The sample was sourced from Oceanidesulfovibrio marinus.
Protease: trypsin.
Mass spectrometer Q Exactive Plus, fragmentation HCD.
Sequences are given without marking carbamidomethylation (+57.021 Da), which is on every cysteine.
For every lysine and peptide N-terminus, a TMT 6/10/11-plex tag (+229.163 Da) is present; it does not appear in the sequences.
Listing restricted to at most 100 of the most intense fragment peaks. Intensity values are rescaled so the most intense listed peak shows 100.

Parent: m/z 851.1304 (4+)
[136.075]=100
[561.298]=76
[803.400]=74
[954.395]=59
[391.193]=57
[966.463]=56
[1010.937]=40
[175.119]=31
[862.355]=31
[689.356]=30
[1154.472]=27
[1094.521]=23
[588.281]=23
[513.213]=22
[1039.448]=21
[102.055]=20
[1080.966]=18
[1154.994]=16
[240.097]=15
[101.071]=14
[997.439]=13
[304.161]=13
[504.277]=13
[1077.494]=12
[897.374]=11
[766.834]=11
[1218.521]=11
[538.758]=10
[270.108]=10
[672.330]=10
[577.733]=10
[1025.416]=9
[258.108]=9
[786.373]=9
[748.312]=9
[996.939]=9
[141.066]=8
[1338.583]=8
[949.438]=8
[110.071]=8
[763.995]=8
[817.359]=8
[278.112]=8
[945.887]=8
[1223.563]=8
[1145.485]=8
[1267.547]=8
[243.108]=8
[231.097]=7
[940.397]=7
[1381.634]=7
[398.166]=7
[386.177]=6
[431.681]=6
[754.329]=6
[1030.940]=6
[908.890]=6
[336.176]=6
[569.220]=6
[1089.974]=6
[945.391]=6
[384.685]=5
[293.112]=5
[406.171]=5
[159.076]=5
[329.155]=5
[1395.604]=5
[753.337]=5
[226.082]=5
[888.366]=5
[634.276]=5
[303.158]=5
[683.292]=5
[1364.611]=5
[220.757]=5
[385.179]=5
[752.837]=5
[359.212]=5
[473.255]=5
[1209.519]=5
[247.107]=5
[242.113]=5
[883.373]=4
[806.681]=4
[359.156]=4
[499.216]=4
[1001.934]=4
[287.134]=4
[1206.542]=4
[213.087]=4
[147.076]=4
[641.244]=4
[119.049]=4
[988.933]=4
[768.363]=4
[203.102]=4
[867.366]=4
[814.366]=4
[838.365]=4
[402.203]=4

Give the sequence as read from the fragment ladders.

The precursor has m/z 851.1304 and charge 4+, which gives a neutral mass of 3400.492 Da.

Here is the y series, read from the C-terminus and starting from water plus a proton (19.018):
y1 175.119: +156.101 = R
y2 304.161: +129.042 = E
y3 391.193: +87.032 = S
y4 504.277: +113.084 = L/I
y5 561.298: +57.021 = G
y6 689.356: +128.058 = Q
y7 803.400: +114.044 = N
y8 966.463: +163.063 = Y
y9 1094.521: +128.058 = Q
y10 1223.563: +129.042 = E
y12 1381.634: +158.071 = tentatively A + S, or G + T, order unknown
Between the last y ion and the whole peptide (MH+): 2019.87 = a stretch that the mass alone does not identify

The b-ion series, read from the N-terminus, with a start of 1.007 (one proton):
b1 359.212: +358.205 = E with the terminal +229.16
b2 473.255: +114.043 = N
b3 588.281: +115.026 = D
b4 748.312: +160.031 = C(+57.02)
b5 862.355: +114.043 = N
b6 1025.416: +163.061 = Y
b8 1267.547: +242.131 = tentatively E + L/I, order unknown
b9 1338.583: +71.036 = A
b10 1395.604: +57.021 = G

b 1395.604 plus y 1381.634 differs from the neutral mass plus two protons by 625.27 = a stretch that the mass alone does not identify

From these steps alone: ENDCNY[gap 242.131]AG[gap 625.27][gap 158.071]EQYNQGLSER. L is written for L/I.

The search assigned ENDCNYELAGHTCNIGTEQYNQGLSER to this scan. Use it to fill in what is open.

- EL: calculated 242.127, observed 242.131
- HTC(cam)NI: calculated 625.264, observed 625.27
- GT: calculated 158.069, observed 158.071
The peptide's calculated mass is 3400.489 Da.

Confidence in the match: high
Fragment annotation: {"101.071": "Q immonium", "102.055": "E immonium", "110.071": "H immonium", "136.075": "Y immonium", "141.066": "int. GT-H2O", "159.076": "int. GT", "175.119": "y1", "203.102": "int. TE-CO", "213.087": "int. TE-H2O", "231.097": "int. TE", "240.097": "int. EQ-H2O", "243.108": "int. NQ", "258.108": "int. EQ", "278.112": "int. NY", "287.134": "y2-NH3", "293.112": "int. YE", "304.161": "y2", "336.176": "y6-H2O^2", "359.156": "int. TEQ", "359.212": "b1", "391.193": "y3", "402.203": "y7^2", "406.171": "int. QYN", "473.255": "b2", "504.277": "y4", "538.758": "y9-H2O^2", "561.298": "y5", "588.281": "b3", "672.330": "y6-NH3", "689.356": "y6", "748.312": "b4", "766.834": "b11^2", "786.373": "y7-NH3", "803.400": "y7", "817.359": "b12^2", "862.355": "b5", "888.366": "b13-H2O^2", "897.374": "b13^2", "945.391": "b14-H2O^2", "945.887": "b14-NH3^2", "949.438": "y8-NH3", "954.395": "b14^2", "966.463": "y8", "1001.934": "b15-H2O^2", "1010.937": "b15^2", "1025.416": "b6", "1030.940": "b16-NH3^2", "1039.448": "b16^2", "1077.494": "y9-NH3", "1080.966": "b17-H2O^2", "1089.974": "b17^2", "1094.521": "y9", "1145.485": "b18-H2O^2", "1206.542": "y10-NH3", "1209.519": "b19-H2O^2", "1218.521": "b19^2", "1223.563": "y10", "1267.547": "b8", "1338.583": "b9", "1364.611": "y12-NH3", "1381.634": "y12", "1395.604": "b10"}